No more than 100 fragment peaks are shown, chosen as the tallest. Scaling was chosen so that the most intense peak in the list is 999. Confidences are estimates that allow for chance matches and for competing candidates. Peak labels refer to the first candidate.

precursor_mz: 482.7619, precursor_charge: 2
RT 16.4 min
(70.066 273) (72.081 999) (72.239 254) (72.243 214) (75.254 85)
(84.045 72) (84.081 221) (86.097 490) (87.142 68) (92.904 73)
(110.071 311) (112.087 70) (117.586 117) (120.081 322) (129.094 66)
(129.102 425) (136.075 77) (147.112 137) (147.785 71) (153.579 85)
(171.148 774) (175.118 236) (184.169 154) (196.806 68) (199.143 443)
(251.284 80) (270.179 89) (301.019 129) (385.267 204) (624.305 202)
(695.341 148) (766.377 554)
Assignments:
175.118 y1
624.305 y5
695.341 y6
766.377 y7
199.143 b2
270.179 b3
171.148 a2
72.081 V immonium
84.045 Q-NH3 immonium
112.087 R-NH3 immonium
136.075 Y immonium
First choice: VVAAGYTQR (firm, 99%)
Monoisotopic mass: 963.5138 Da
Precursor mass error: -4.7 ppm
Explained intensity: 49%
Bonds covered: 4 of 8
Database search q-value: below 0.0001
Source protein: Carboxymuconolactone decarboxylase-like domain-containing protein (NITMOv2_4237, A0A0K2GI55)
Position in protein: 136-144
Species: Nitrospira moscoviensis
Residues whose order the peaks leave open: G5-Q8

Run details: The sample is from Nitrospira moscoviensis. Experimental condition: run type: fraction series; strain: M-1; genome: NZ_CP011801.1; material: cells; medium: NOB mineral salts medium with nitrite; setting: membrane bioreactor, steady state; extract: soluble protein fraction, high pH reversed-phase fractionated; fraction: high pH fraction 8. Proteolysis was carried out with trypsin. These spectra were measured on Q Exactive.